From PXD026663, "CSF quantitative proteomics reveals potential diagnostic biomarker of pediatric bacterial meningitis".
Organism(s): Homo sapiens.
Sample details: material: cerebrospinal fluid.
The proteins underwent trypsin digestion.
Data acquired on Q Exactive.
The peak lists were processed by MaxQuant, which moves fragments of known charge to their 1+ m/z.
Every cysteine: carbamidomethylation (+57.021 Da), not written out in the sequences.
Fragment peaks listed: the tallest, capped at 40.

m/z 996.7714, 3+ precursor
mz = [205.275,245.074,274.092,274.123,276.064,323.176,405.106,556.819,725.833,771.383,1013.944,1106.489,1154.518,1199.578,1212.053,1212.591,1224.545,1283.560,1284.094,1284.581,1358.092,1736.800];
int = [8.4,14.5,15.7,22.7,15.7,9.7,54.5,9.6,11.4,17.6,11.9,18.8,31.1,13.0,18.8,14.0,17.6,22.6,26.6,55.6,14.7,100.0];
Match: LCM[+15.9949]GSGLN[+0.9840]LCEPNNKEGYYGYTGAFR - 0.25; or LCM[+15.9949]GSGLNLCEPN[+0.9840]NKEGYYGYTGAFR - 0.05; or LCM[+15.9949]GSGLNLCEPNN[+0.9840]KEGYYGYTGAFR - 0.05
Observed mass: 2987.292 Da
Fragment ions for the leading candidate:
| m/z | ion |
|---|---|
| 771.383 | y7 |
| 1154.518 | y10 |
| 1283.560 | y11 |
| 1736.800 | y15 |
| 1284.581 | y23++ |
| 1358.092 | y24++ |
| 274.123 | b2 |